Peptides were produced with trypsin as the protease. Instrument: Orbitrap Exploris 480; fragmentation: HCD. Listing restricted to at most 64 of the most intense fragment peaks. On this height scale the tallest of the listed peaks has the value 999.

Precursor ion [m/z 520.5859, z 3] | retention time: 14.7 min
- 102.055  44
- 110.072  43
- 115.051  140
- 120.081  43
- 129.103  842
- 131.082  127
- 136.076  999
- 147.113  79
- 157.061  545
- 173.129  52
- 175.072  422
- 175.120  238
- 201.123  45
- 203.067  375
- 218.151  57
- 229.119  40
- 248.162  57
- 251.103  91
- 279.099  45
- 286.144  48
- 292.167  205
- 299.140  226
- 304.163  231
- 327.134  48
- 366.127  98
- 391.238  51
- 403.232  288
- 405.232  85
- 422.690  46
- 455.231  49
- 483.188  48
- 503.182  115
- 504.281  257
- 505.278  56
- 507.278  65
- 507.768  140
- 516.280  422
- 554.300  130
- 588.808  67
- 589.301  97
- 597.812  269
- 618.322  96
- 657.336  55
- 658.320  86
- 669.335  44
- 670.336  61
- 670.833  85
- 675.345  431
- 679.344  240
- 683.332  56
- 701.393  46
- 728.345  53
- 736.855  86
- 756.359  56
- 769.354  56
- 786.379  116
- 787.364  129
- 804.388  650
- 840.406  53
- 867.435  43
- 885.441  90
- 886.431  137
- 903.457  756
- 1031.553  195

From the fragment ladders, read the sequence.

The precursor m/z of 520.5859 at charge 3+ translates to a neutral mass of 1558.736 Da.

Beginning at water plus a proton (19.018), read the y ions from the C-terminus:
y1 175.120: +156.102 = R
y2 304.163: +129.043 = E
y3 403.232: +99.069 = V
y4 504.281: +101.049 = T
y5 618.322: +114.041 = N
y6 675.345: +57.023 = G
y7 804.388: +129.043 = E
y8 903.457: +99.069 = V
y9 1031.553: +128.096 = K
From the final y ion to the whole peptide (MH+): 528.19 = residues left unassigned

The b ions, taken from the N-terminus, build up from a proton (1.007):
b2 203.067: +202.060 = a mass that would fit A + M, or C + V, or D + S
b3 366.127: +163.060 = Y
b(n) 756.359: +390.232 = residues left unassigned

b 366.127 plus y 1031.553 differs from the neutral mass plus two protons by 163.07 = Y

The steps fix <gap 202.060>YYKVEGNTVER, where a mass stands for residues that they leave open.

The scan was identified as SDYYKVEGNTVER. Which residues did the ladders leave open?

202.060 = SD (calculated 202.059)
Peptide mass: 1558.726 Da (calculated).

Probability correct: 0.99
Fragment ions:
y1+: 175.120
y2+: 304.163
y3+: 403.232
y4+: 504.281
y5+: 618.322
y6+: 675.345
y7+: 804.388
y8+: 903.457
y9+: 1031.553
y9++: 516.280
y10++: 597.812
y11++: 679.344
y12++: 736.855
b2+: 203.067
b3+: 366.127
b6+: 756.359
y6-H2O+: 657.336
y6-NH3+: 658.320
y7-H2O+: 786.379
y7-NH3+: 787.364
y8-H2O+: 885.441
y8-NH3+: 886.431
y9-H2O++: 507.278
y9-NH3++: 507.768
y10-H2O++: 588.808
y10-NH3++: 589.301
y11-H2O++: 670.336
y11-NH3++: 670.833
y12-NH3++: 728.345
a2+: 175.072
internal TV-CO: 173.129
internal TV: 201.123
internal VE: 229.119
internal DY-CO: 251.103
internal DY: 279.099
internal YK: 292.167
internal YY-CO: 299.140
internal YY: 327.134
internal YKV: 391.238
internal YYK: 455.231
internal YYKV: 554.300
immonium E: 102.055
immonium Y: 136.076